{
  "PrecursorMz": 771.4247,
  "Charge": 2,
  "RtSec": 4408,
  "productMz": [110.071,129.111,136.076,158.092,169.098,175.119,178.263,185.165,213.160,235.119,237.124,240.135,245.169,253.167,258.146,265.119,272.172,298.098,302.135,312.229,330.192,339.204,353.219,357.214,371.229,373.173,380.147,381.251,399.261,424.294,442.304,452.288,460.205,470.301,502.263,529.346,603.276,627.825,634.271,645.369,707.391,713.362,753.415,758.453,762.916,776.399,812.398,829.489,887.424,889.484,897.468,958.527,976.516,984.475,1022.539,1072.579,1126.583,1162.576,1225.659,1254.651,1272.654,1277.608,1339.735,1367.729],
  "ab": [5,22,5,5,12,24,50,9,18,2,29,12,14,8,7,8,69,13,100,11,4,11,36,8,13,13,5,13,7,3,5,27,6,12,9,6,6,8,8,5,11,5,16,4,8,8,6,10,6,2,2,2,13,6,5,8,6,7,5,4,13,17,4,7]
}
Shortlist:
  LRAENEALASAVAAR, 0.99
Modified residues: none | Elemental formula: C64H112N22O22 | Theoretical neutral mass: 1540.8322 Da | Matched intensity: 16% | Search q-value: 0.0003 | From protein: Hypothetical conserved protein (RHE_CH02340, Q2K7R6) | Position in protein: 1724-1738 | Taxon: Rhizobium etli | Stretches of unproven order: L1-R2, A3-E4, A9-A11
Explained peaks:
* 158.092 = y1-NH3
* 175.119 = y1
* 253.167 = b2-NH3
* 627.825 = y13-H2O^2
* 645.369 = y7
* 713.362 = b6
* 758.453 = y8
* 762.916 = precursor-NH3^2
* 829.489 = y9
* 897.468 = b8
* 958.527 = y10
* 1072.579 = y11
* 1126.583 = b11
* 1225.659 = b12
* 1254.651 = y13-H2O
* 1272.654 = y13
* 1339.735 = a14
* 1367.729 = b14

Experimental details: The sample was prepared from Rhizobium etli CFN 42. Sample conditions: strain: CFN42; material: free-living cells; setting: free-living culture; time: 6 h growth; medium: minimal medium with ammonium chloride and succinate. The proteins were cleaved with trypsin. The fragmentation method was HCD, and the measurements were made on LTQ.